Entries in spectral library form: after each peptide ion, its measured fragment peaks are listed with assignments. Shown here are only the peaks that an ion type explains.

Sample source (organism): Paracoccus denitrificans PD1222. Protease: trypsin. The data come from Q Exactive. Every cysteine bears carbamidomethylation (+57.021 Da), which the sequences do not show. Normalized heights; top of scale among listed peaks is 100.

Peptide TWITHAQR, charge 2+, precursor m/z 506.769
- ion at 74.061, 21 = a1
- ion at 84.045, 36 = imm. Q-NH3
- ion at 86.097, 52 = imm. L/I
- ion at 101.072, 70 = imm. Q
- ion at 110.072, 26 = imm. H
- ion at 175.119, 48 = y1
- ion at 260.140, 100 = a2
- ion at 288.135, 81 = b2
- ion at 374.217, 22 = y3
- ion at 511.274, 29 = y4
- ion at 612.323, 76 = y5
- ion at 725.406, 81 = y6
Est. probability: 99%

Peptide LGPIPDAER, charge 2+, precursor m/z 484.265
- ion at 70.066, 69 = imm. P
- ion at 84.045, 6 = imm. E-H2O
- ion at 86.097, 64 = imm. L/I
- ion at 102.056, 7 = imm. E
- ion at 112.087, 6 = imm. R-NH3
- ion at 155.082, 15 = int GP
- ion at 158.092, 7 = y1-NH3
- ion at 175.119, 100 = y1
- ion at 183.149, 60 = int PI-CO
- ion at 211.144, 12 = int PI
- ion at 213.087, 6 = int PD
- ion at 240.171, 6 = a3
- ion at 268.166, 16 = b3
- ion at 294.143, 10 = y5²⁺
- ion at 375.198, 15 = y3
- ion at 587.279, 79 = y5
- ion at 797.415, 6 = y7
- ion at 854.439, 6 = y8
Est. probability: 99%

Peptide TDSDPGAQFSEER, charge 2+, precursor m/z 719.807
- ion at 101.071, 8 = imm. Q
- ion at 120.081, 42 = imm. F
- ion at 129.066, 9 = int GA
- ion at 155.081, 12 = int PG
- ion at 175.119, 25 = y1
- ion at 189.087, 24 = a2
- ion at 217.082, 60 = b2
- ion at 226.119, 10 = int PGA
- ion at 276.136, 18 = int QF
- ion at 286.102, 9 = b3-H2O
- ion at 304.112, 9 = b3
- ion at 304.160, 11 = y2
- ion at 401.129, 14 = b4-H2O
- ion at 419.139, 13 = b4
- ion at 510.742, 52 = y9²⁺
- ion at 520.237, 15 = y4
- ion at 667.304, 26 = y5
- ion at 795.365, 19 = y6
- ion at 866.402, 15 = y7
- ion at 923.428, 18 = y8
- ion at 1020.475, 100 = y9
- ion at 1222.528, 10 = y11
Est. probability: 99%

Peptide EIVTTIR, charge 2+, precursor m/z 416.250
- ion at 72.082, 100 = imm. V
- ion at 74.061, 6 = imm. T
- ion at 84.045, 5 = imm. E-H2O
- ion at 86.097, 40 = imm. L/I
- ion at 102.056, 6 = a1
- ion at 173.129, 6 = int VT-CO
- ion at 175.119, 18 = y1
- ion at 201.124, 7 = int VT
- ion at 215.139, 60 = a2
- ion at 225.124, 7 = b2-H2O
- ion at 243.134, 10 = b2
- ion at 271.177, 3 = y2-NH3
- ion at 288.204, 7 = y2
- ion at 324.191, 3 = b3-H2O
- ion at 389.251, 26 = y3
- ion at 490.299, 65 = y4
- ion at 589.367, 50 = y5
Est. probability: 99%

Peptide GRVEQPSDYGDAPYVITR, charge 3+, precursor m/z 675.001
- ion at 175.119, 29 = y1
- ion at 233.129, 18 = int PY-CO
- ion at 261.123, 7 = int PY
- ion at 282.108, 7 = int PSD-H2O
- ion at 300.121, 27 = int PSD
- ion at 317.186, 8 = y5-H2O²⁺
- ion at 336.119, 20 = int DYG
- ion at 374.721, 33 = y6²⁺
- ion at 389.252, 9 = y3
- ion at 442.242, 19 = b4
- ion at 488.318, 26 = y4
- ion at 570.300, 75 = b5
- ion at 635.232, 8 = int PSDYGD
- ion at 651.387, 28 = y5
- ion at 748.436, 100 = y6
- ion at 819.476, 33 = y7
- ion at 869.410, 55 = b8
- ion at 934.508, 7 = y8
- ion at 991.528, 32 = y9
- ion at 1154.589, 7 = y10
- ion at 1204.522, 25 = b11
- ion at 1269.598, 6 = y11
- ion at 1275.562, 6 = b12
- ion at 1276.567, 6 = b12 13C
Est. probability: 99%